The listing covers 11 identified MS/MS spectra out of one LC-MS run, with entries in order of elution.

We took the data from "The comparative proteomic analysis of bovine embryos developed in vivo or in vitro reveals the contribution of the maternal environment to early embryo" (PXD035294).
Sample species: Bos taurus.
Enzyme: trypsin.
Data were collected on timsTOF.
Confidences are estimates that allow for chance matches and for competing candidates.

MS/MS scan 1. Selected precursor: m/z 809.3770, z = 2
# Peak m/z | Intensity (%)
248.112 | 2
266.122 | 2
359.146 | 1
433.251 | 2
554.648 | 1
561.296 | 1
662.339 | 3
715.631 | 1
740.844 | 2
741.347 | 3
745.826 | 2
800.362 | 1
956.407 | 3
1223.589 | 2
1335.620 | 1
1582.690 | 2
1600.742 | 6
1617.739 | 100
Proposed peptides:
- HQEGEIFDTEREK: fairly confident, 90%
Mods: none
Chemical formula: C68H104N20O26
Precursor error: -2.2 ppm
Labelled peaks:
| m/z | ion |
|---|---|
| 248.112 | b2-H2O |
| 266.122 | b2 |
| 561.296 | y4 |
| 662.339 | y5 |
| 740.844 | y12(2+) |
| 741.347 | y12(2+)+i |
| 800.362 | precursor-H2O(2+) |
| 956.407 | b8 |
| 1223.589 | y10 |
| 1335.620 | y11-NH3 |
| 1617.739 | precursor |

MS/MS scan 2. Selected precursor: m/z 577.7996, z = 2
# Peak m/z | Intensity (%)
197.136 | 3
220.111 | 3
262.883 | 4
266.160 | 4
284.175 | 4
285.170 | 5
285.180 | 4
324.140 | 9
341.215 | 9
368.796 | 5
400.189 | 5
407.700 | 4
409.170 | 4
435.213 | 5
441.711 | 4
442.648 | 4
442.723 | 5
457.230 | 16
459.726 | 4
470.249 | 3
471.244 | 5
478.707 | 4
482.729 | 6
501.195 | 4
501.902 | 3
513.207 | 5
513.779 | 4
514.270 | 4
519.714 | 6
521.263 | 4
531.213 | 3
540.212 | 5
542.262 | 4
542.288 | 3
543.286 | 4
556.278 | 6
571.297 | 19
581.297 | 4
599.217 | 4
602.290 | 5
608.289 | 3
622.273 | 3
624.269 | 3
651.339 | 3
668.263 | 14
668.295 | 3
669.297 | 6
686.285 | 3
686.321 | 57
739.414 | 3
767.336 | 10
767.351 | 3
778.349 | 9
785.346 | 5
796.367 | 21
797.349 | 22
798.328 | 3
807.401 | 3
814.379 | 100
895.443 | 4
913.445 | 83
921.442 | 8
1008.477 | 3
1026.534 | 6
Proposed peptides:
- AGIVQDTWHK: confident, 99%
Mods: none
Chemical formula: C52H79N15O15
Precursor error: -2.9 ppm
Labelled peaks:
| m/z | ion |
|---|---|
| 266.160 | y2-H2O |
| 284.175 | y2 |
| 341.215 | b4 |
| 407.700 | y6(2+) |
| 457.230 | y7(2+) |
| 470.249 | y3 |
| 513.779 | y8(2+) |
| 542.288 | y9(2+) |
| 571.297 | y4 |
| 669.297 | y5-NH3 |
| 686.321 | y5 |
| 796.367 | y6-H2O |
| 797.349 | y6-NH3 |
| 814.379 | y6 |
| 895.443 | y7-H2O |
| 913.445 | y7 |
| 1008.477 | b9 |
| 1026.534 | y8 |

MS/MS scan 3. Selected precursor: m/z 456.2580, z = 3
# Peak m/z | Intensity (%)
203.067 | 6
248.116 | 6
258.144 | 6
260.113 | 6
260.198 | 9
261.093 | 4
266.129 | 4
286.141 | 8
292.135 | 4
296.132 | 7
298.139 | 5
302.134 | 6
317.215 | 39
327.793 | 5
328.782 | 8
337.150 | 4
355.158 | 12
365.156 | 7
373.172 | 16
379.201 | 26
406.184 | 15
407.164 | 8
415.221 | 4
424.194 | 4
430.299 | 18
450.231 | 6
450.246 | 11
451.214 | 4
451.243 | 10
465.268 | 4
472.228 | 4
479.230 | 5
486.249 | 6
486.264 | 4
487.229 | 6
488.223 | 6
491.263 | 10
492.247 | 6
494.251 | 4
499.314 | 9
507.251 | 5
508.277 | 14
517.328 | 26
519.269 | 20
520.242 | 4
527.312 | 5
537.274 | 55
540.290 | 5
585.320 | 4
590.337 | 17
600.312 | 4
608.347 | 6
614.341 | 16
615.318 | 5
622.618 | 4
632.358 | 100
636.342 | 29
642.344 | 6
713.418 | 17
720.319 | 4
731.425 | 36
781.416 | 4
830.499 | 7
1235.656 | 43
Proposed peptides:
- IQHASVVDSLGLK: confident, 99%
Mods: none
Chemical formula: C60H103N17O19
Precursor error: -6.9 ppm
Labelled peaks:
| m/z | ion |
|---|---|
| 258.144 | int(ASV) |
| 260.198 | y2 |
| 296.132 | int(HAS) |
| 302.134 | int(VDS) |
| 317.215 | y3 |
| 373.172 | int(DSLG) |
| 379.201 | b3 |
| 424.194 | int(QHAS) |
| 430.299 | y4 |
| 450.246 | b4 |
| 486.264 | y10-NH3(2+) |
| 499.314 | y5-H2O |
| 517.328 | y5 |
| 519.269 | b5-H2O |
| 520.242 | b5-NH3 |
| 537.274 | b5 |
| 608.347 | a6 |
| 614.341 | y6-H2O |
| 632.358 | y6 |
| 636.342 | b6 |
| 713.418 | y7-H2O |
| 731.425 | y7 |
| 830.499 | y8 |
| 1235.656 | y12-H2O |

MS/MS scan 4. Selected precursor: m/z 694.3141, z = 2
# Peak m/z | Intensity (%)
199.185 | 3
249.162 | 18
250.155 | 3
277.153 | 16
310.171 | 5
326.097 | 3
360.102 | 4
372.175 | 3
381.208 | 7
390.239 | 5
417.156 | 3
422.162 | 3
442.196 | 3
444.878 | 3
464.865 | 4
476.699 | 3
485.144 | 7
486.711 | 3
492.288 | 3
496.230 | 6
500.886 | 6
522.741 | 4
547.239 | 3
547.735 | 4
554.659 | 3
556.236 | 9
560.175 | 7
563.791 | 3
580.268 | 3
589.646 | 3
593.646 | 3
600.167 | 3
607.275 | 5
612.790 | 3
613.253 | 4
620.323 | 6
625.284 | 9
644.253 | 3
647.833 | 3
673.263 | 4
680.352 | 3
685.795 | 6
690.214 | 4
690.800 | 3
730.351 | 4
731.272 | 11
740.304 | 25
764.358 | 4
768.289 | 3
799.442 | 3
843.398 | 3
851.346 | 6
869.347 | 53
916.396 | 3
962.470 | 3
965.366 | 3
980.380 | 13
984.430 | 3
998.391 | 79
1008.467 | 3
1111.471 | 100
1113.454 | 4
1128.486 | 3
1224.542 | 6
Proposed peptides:
- YLIEEDEDAYK: confident, 99%
Mods: none
Chemical formula: C62H90N12O24
Precursor error: -3.9 ppm
Labelled peaks:
| m/z | ion |
|---|---|
| 249.162 | a2 |
| 277.153 | b2 |
| 310.171 | y2 |
| 360.102 | int(DED) |
| 372.175 | int(IEE) |
| 381.208 | y3 |
| 390.239 | b3 |
| 496.230 | y4 |
| 547.239 | y9-H2O(2+) |
| 547.735 | y9-NH3(2+) |
| 556.236 | y9(2+) |
| 607.275 | y5-H2O |
| 612.790 | y10(2+) |
| 625.284 | y5 |
| 685.795 | precursor-NH3(2+) |
| 740.304 | y6 |
| 851.346 | y7-H2O |
| 869.347 | y7 |
| 980.380 | y8-H2O |
| 998.391 | y8 |
| 1111.471 | y9 |
| 1224.542 | y10 |

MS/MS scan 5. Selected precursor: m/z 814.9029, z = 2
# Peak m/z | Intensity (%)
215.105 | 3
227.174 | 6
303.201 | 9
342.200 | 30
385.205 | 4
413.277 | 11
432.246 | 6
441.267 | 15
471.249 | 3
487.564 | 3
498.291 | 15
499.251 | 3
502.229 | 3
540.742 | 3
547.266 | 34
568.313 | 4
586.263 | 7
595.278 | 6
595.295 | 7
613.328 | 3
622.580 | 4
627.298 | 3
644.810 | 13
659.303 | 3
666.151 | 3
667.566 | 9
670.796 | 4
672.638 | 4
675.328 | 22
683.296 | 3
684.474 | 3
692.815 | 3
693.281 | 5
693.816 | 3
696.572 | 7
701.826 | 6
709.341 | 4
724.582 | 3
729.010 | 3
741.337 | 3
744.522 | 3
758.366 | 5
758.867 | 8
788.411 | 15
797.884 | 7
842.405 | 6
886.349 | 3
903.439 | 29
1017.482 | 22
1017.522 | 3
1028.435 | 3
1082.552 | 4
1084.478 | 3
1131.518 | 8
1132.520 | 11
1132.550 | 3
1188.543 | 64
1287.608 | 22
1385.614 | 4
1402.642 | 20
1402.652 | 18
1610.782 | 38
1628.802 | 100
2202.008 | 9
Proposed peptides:
- ILDVGNNDIQDEGVK: confident, 99%
Mods: none
Chemical formula: C68H113N19O27
Precursor error: -8.6 ppm
Labelled peaks:
| m/z | ion |
|---|---|
| 227.174 | b2 |
| 303.201 | y3 |
| 342.200 | b3 |
| 385.205 | int(LDVG) |
| 413.277 | a4 |
| 432.246 | y4 |
| 441.267 | b4 |
| 498.291 | b5 |
| 547.266 | y5 |
| 586.263 | y11-NH3(2+) |
| 675.328 | y6 |
| 692.815 | y13-H2O(2+) |
| 701.826 | y13(2+) |
| 709.341 | b7-NH3 |
| 758.366 | y14(2+) |
| 758.867 | y14(2+)+i |
| 788.411 | y7 |
| 903.439 | y8 |
| 1017.482 | y9 |
| 1082.552 | b10 |
| 1131.518 | y10 |
| 1132.520 | y10+i |
| 1188.543 | y11 |
| 1287.608 | y12 |
| 1385.614 | y13-NH3 |
| 1402.642 | y13 |
| 1628.802 | precursor |

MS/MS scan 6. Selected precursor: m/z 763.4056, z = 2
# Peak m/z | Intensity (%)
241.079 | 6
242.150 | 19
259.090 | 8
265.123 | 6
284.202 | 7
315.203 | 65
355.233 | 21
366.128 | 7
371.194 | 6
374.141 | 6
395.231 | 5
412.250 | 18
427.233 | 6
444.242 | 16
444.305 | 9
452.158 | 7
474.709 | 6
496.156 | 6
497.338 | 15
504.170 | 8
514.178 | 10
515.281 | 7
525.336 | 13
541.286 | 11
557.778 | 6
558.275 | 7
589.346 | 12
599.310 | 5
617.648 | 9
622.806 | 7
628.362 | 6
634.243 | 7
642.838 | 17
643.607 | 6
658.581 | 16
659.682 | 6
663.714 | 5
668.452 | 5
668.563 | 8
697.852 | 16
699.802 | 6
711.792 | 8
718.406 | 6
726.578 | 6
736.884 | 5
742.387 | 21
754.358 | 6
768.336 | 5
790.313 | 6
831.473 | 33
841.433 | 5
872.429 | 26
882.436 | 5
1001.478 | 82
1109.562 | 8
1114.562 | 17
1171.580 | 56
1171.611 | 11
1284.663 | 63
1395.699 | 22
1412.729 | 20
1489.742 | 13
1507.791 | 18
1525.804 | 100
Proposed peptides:
- LQLGIEEDLAEPAK: confident, 99%
Mods: none
Chemical formula: C67H112N16O24
Precursor error: -4.5 ppm
Labelled peaks:
| m/z | ion |
|---|---|
| 242.150 | b2 |
| 259.090 | int(EE) |
| 315.203 | y3 |
| 355.233 | b3 |
| 395.231 | b4-NH3 |
| 412.250 | b4 |
| 444.242 | y4 |
| 515.281 | y5 |
| 525.336 | b5 |
| 557.778 | y10(2+) |
| 558.275 | y10(2+)+i |
| 628.362 | y6 |
| 642.838 | y12(2+) |
| 697.852 | y13-H2O(2+) |
| 872.429 | y8 |
| 1001.478 | y9 |
| 1114.562 | y10 |
| 1171.580 | y11 |
| 1284.663 | y12 |
| 1395.699 | y13-NH3 |
| 1412.729 | y13 |
| 1525.804 | precursor |

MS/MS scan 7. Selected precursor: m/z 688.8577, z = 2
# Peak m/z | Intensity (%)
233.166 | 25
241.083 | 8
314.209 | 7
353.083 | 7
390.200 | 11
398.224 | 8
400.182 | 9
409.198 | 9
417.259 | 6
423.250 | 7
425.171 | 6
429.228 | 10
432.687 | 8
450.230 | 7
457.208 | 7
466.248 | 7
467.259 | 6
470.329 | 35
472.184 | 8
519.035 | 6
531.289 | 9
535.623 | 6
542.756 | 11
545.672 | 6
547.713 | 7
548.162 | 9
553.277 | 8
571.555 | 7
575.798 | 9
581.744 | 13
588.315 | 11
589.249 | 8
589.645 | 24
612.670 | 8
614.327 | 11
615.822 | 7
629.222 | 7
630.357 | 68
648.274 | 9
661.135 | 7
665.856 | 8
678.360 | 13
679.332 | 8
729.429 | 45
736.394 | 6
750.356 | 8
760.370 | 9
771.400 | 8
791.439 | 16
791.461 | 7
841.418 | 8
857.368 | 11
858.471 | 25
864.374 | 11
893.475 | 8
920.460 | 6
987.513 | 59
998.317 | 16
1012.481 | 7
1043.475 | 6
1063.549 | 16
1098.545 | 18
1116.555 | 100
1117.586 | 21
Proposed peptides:
- FLEEEVC[Carbamidomethyl]PLLK: fairly confident, 90%
Mods: carbamidomethylation on C7
Chemical formula: C63H101N13O19S
Precursor error: -3.6 ppm
Labelled peaks:
| m/z | ion |
|---|---|
| 233.166 | a2 |
| 390.200 | b3 |
| 470.329 | y4 |
| 630.357 | y5 |
| 729.429 | y6 |
| 858.471 | y7 |
| 987.513 | y8 |
| 1098.545 | y9-H2O |
| 1116.555 | y9 |

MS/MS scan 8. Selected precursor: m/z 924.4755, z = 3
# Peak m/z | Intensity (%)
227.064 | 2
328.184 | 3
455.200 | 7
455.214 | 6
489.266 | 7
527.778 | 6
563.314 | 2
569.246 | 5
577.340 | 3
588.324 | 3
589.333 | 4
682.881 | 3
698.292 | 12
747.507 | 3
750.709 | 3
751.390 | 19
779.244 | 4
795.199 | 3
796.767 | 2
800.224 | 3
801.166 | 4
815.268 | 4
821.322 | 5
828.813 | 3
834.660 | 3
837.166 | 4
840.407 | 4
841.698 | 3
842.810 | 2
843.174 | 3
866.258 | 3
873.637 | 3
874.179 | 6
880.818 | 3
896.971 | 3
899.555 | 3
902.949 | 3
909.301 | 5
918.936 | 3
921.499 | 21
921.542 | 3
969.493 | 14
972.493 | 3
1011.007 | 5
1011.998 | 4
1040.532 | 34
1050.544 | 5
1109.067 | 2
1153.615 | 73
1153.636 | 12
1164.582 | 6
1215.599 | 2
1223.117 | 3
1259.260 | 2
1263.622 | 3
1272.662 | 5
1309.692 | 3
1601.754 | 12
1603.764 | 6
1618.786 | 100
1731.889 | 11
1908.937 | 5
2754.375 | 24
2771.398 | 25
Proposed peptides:
- VEVVEERQAIPLDENEGIYVQDVK: fairly confident, 90%
Mods: none
Chemical formula: C121H195N31O43
Precursor error: +0.8 ppm
Labelled peaks:
| m/z | ion |
|---|---|
| 328.184 | b3 |
| 455.214 | int(PLDE) |
| 489.266 | y4 |
| 698.292 | int(PLDENE) |
| 751.390 | y6 |
| 921.499 | y8 |
| 969.493 | b8 |
| 1011.007 | b18(2+) |
| 1040.532 | b9 |
| 1050.544 | y9 |
| 1153.615 | b10 |
| 1164.582 | y10 |
| 1263.622 | b22(2+) |
| 1601.754 | y14-NH3 |
| 1618.786 | y14 |
| 1731.889 | y15 |
| 2771.398 | precursor |

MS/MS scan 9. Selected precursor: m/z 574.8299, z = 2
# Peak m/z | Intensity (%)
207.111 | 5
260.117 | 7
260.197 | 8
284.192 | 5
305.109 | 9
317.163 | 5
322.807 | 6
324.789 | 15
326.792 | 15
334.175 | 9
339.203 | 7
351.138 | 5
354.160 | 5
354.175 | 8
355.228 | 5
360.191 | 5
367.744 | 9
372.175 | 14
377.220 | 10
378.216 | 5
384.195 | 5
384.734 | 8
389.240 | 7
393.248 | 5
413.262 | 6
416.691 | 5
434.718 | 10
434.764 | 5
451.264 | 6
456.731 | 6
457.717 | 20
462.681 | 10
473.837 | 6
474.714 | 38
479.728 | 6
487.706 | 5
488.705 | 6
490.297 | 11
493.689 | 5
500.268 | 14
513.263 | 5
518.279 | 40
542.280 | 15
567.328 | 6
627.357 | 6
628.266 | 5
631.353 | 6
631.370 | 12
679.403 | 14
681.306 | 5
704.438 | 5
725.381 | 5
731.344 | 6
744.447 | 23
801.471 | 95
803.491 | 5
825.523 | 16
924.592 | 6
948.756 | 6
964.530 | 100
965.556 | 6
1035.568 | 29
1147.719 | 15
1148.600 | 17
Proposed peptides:
- LAYGLLEELK: confident, 99%
Mods: none
Chemical formula: C54H89N11O16
Precursor error: -3.2 ppm
Labelled peaks:
| m/z | ion |
|---|---|
| 260.197 | y2 |
| 334.175 | int(YGL) |
| 372.175 | int(LEE) |
| 389.240 | y3 |
| 500.268 | y4-H2O |
| 518.279 | y4 |
| 631.370 | b6 |
| 744.447 | y6 |
| 801.471 | y7 |
| 964.530 | y8 |
| 1035.568 | y9 |

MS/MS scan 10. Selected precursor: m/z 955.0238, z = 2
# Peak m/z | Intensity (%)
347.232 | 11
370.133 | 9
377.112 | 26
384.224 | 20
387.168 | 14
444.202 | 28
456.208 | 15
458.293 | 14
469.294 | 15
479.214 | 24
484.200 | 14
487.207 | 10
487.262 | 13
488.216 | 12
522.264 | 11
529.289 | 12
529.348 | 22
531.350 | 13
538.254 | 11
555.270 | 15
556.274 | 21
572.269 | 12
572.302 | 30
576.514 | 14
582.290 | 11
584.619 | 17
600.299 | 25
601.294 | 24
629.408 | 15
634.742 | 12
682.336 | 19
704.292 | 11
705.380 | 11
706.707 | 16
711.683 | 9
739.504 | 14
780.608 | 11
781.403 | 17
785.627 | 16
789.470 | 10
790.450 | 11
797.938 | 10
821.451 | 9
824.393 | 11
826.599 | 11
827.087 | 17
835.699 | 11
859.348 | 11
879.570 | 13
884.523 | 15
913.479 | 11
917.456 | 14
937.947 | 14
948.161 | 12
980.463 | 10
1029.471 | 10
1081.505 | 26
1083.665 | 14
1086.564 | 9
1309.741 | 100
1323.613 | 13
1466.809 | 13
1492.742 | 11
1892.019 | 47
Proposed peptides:
- LSENGVPEQDVLVAIGLR: fairly confident, 90%
Mods: none
Chemical formula: C83H141N23O28
Precursor error: +0.7 ppm
Labelled peaks:
| m/z | ion |
|---|---|
| 444.202 | b4 |
| 469.294 | y9-H2O(2+) |
| 484.200 | b5-NH3 |
| 529.348 | y5 |
| 572.302 | a6 |
| 582.290 | b6-H2O |
| 600.299 | b6 |
| 790.450 | y15(2+) |
| 1083.665 | y10 |
| 1309.741 | y12 |

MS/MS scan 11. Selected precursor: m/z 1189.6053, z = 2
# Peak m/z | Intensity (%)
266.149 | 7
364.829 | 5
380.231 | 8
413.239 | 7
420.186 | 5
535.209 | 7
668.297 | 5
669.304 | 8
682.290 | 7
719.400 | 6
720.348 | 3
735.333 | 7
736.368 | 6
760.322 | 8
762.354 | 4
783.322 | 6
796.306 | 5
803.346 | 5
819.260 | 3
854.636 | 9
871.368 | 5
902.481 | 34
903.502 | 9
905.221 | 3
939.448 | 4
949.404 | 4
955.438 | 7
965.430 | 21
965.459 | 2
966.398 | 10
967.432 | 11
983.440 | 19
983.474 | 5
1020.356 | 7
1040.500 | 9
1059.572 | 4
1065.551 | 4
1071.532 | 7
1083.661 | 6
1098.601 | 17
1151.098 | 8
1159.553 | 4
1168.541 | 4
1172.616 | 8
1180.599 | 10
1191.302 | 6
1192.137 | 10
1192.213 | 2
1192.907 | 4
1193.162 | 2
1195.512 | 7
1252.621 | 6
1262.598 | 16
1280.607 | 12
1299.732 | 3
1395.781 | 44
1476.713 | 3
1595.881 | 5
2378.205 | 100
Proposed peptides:
- TFQYQDSLPSLPVPSLEESLK: fairly confident, 90%
Mods: none
Chemical formula: C108H168N24O36
Precursor error: -3.9 ppm
Labelled peaks:
| m/z | ion |
|---|---|
| 420.186 | int(QYQ) |
| 535.209 | int(QYQD) |
| 668.297 | b5 |
| 783.322 | b6 |
| 902.481 | y8 |
| 965.430 | b8-H2O |
| 966.398 | b8-NH3 |
| 983.440 | b8 |
| 1065.551 | y19(2+) |
| 1098.601 | y10 |
| 1180.599 | precursor-H2O(2+) |
| 1252.621 | a11 |
| 1262.598 | b11-H2O |
| 1280.607 | b11 |
| 1395.781 | y13 |
| 1476.713 | b13 |
| 1595.881 | y15 |
| 2378.205 | precursor |